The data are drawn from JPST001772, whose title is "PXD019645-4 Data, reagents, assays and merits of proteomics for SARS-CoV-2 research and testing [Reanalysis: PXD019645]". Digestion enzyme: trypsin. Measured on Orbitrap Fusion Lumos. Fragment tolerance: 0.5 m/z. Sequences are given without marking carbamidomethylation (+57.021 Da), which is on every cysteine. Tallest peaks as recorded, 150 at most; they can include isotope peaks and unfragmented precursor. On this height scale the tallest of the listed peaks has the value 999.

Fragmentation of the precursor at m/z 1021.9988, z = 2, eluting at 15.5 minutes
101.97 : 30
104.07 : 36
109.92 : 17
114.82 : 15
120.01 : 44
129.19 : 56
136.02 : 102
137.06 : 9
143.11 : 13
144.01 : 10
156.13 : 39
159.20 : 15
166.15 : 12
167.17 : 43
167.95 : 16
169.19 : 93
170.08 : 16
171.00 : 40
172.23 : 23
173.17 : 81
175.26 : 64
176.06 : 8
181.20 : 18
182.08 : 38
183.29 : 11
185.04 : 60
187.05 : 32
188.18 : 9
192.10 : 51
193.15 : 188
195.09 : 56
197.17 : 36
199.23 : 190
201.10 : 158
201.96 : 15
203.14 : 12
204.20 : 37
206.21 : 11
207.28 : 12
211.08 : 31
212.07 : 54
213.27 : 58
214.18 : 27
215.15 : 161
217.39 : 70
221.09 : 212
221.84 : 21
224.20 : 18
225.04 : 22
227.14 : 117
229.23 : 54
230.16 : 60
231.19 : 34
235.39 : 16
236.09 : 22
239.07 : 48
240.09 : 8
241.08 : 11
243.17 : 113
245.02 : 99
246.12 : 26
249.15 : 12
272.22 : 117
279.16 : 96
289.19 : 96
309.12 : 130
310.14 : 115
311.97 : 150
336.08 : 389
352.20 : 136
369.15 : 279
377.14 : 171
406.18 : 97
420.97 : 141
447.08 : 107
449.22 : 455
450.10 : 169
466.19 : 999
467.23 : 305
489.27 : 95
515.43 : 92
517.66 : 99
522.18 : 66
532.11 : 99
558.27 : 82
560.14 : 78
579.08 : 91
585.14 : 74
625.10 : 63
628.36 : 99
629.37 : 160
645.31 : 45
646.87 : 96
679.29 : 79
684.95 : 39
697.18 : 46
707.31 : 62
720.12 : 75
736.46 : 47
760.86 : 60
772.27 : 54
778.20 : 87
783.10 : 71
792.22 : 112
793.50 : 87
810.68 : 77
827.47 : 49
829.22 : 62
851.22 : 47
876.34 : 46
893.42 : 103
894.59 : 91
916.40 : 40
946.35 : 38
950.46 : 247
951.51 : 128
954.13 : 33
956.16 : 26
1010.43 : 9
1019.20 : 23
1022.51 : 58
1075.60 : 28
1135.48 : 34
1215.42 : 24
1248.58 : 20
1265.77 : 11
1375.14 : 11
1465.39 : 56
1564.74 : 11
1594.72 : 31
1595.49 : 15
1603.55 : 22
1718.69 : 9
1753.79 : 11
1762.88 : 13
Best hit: GYDLELSMALGTYYPPPR [99%]
Mods: none
Molecular formula: C94H139N21O28S
Intensity explained: 41%
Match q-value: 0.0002
Residues whose order the peaks leave open: G1-Y2, E5-L10, T12-Y13
Annotated peaks: 104.07 imm M | 136.02 imm Y | 175.26 y1 | 193.15 a2 | 221.09 b2 | 272.22 y2 | 336.08 b3 | 352.20 y3-17 | 369.15 y3 | 449.22 b4 | 450.10 b4 iso1 | 466.19 y4 | 467.23 y4 iso1 | 560.14 b5-18 | 629.37 y5 | 876.34 y7-17 | 893.42 y7 | 950.46 y8 | 951.51 y8 iso1 | 1075.60 b10-18 | 1594.72 y14 | 1753.79 b16-18